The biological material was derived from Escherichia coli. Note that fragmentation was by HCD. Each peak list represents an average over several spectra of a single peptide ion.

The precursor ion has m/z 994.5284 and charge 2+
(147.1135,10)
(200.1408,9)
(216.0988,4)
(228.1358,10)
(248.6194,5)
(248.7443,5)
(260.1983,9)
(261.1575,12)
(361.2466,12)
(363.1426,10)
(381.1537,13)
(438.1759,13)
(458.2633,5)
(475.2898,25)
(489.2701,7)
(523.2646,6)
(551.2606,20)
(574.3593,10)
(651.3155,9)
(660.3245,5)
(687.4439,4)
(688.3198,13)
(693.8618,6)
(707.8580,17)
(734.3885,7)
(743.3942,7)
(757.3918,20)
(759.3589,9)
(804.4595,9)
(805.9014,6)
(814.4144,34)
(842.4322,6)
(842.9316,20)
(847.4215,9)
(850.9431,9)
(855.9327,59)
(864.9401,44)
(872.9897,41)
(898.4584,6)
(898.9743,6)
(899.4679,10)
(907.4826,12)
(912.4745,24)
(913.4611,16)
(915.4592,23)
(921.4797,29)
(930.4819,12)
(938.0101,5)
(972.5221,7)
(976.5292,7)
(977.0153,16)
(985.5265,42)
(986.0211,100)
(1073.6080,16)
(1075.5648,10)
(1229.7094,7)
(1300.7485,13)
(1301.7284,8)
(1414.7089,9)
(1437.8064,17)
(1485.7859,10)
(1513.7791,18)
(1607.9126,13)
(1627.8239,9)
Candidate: NEHGLHARPGTMLVNTIK
How sure: very high
Alternatives: nothing close
PTMs: none
Theoretical neutral mass: 1987.0422 Da
Intensity explained: 77%
Protein match: Multiphosphoryl transfer protein (fruB, P69811)
Protein positions: 294-311
Species: Escherichia coli
Order not fixed by the main ion series: N1-E2, P9-M12
Marked peaks:
(147.1135,10) y1
(200.1408,9) unknown
(216.0988,4) a2
(228.1358,10) unknown
(248.6194,5) unknown
(248.7443,5) unknown
(260.1983,9) y2
(261.1575,12) unknown
(361.2466,12) y3
(363.1426,10) b3-H2O
(381.1537,13) b3
(438.1759,13) b4
(458.2633,5) y4-NH3
(475.2898,25) y4
(489.2701,7) unknown
(523.2646,6) a5
(551.2606,20) b5
(574.3593,10) y5
(651.3155,9) b12++
(660.3245,5) a6
(687.4439,4) y6
(688.3198,13) b6
(693.8618,6) unknown
(707.8580,17) b13++
(734.3885,7) unknown
(743.3942,7) unknown
(757.3918,20) b14++
(759.3589,9) b7
(804.4595,9) y15++
(805.9014,6) b15-NH3++
(814.4144,34) b15++
(842.4322,6) unknown
(842.9316,20) unknown
(847.4215,9) unknown
(850.9431,9) unknown
(855.9327,59) b16-H2O++
(864.9401,44) b16++
(872.9897,41) y16++
(898.4584,6) unknown
(898.9743,6) unknown
(899.4679,10) unknown
(907.4826,12) unknown
(912.4745,24) b17-H2O++
(913.4611,16) unknown
(915.4592,23) b8
(921.4797,29) b17++
(930.4819,12) unknown
(938.0101,5) unknown
(972.5221,7) unknown
(976.5292,7) unknown
(977.0153,16) unknown
(985.5265,42) prec-H2O++
(986.0211,100) prec-NH3++
(1073.6080,16) y10
(1075.5648,10) unknown
(1229.7094,7) y11
(1300.7485,13) y12
(1301.7284,8) unknown
(1414.7089,9) b13
(1437.8064,17) y13
(1485.7859,10) a14
(1513.7791,18) b14
(1607.9126,13) y15
(1627.8239,9) b15